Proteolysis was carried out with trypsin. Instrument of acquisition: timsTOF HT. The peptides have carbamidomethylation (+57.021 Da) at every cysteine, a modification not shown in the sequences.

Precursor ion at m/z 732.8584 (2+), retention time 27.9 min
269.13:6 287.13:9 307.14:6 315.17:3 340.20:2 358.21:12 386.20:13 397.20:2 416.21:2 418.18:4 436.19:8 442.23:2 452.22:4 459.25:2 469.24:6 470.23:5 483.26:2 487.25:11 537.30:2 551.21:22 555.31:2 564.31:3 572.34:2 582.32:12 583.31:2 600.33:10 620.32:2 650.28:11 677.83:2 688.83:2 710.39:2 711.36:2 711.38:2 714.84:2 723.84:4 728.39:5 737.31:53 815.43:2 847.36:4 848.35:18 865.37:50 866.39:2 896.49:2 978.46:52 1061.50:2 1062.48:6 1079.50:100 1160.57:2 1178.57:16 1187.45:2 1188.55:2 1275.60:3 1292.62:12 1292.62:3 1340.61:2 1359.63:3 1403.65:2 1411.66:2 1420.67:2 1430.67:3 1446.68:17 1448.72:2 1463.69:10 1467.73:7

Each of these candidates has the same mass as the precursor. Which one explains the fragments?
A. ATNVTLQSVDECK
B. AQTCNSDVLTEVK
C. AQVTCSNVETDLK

Choice A (ATNVTLQSVDECK). Match counts for b and y ions: 16 for A, 0 for B and 0 for C.

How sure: 0.99
Peaks accounted for:
- 1079.50: y9
- 737.31: y6
- 978.46: y8
- 865.37: y7
- 551.21: y4
- 848.35: y7-NH3
- 1178.57: y10
- 386.20: b4
- 358.21: a4
- 582.32: b6-H2O
- 1292.62: y11
- 487.25: b5
- 650.28: y5
- 600.33: b6
- 287.13: b3
- 436.19: y3
- 469.24: b5-H2O
- 1062.48: y9-NH3
- 269.13: b3-H2O
- 307.14: y2
- 728.39: b7
- 470.23: b5-NH3
- 847.36: y7-H2O
- 418.18: y3-H2O
- 1275.60: y11-NH3
- 815.43: b8
- 572.34: a6
- 459.25: a5
- 583.31: b6-NH3
- 896.49: b9-H2O
- 1160.57: y10-H2O
- 416.21: internal-TNVT
- 1061.50: y9-H2O
- 711.36: b7-NH3